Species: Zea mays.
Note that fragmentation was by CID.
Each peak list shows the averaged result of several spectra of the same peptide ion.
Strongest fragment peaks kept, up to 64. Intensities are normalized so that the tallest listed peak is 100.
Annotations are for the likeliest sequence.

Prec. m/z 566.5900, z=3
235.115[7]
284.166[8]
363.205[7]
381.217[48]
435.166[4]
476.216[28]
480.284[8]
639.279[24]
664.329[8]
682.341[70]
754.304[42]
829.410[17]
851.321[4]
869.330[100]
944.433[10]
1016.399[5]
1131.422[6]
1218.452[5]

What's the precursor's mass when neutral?
A neutral mass of 1696.748 Da follows from (m/z − 1.00728) × 3.

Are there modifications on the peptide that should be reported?
No modifications to list.

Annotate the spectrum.
b7 (869.330), y6 (682.341), y3 (381.217), b6 (754.304), b4 (476.216), b5 (639.279), y7 (829.410), y8 (944.433), y2 (284.166), y4 (480.284), y6-H2O (664.329), internal PH (235.115), y3-H2O (363.205), b9 (1131.422), b10 (1218.452), b8 (1016.399), b7^2+ (435.166), b7-H2O (851.321)

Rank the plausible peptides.
1) GRFDYDDFDSVPHK	confident

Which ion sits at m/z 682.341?
m/z 682.341, ion y6, the last 6 residues (DSVPHK), charge 1+.

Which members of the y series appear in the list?
y2, y3, y4, y6, y7 and y8.

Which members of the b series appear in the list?
b4, b5, b6, b7, b8, b9 and b10.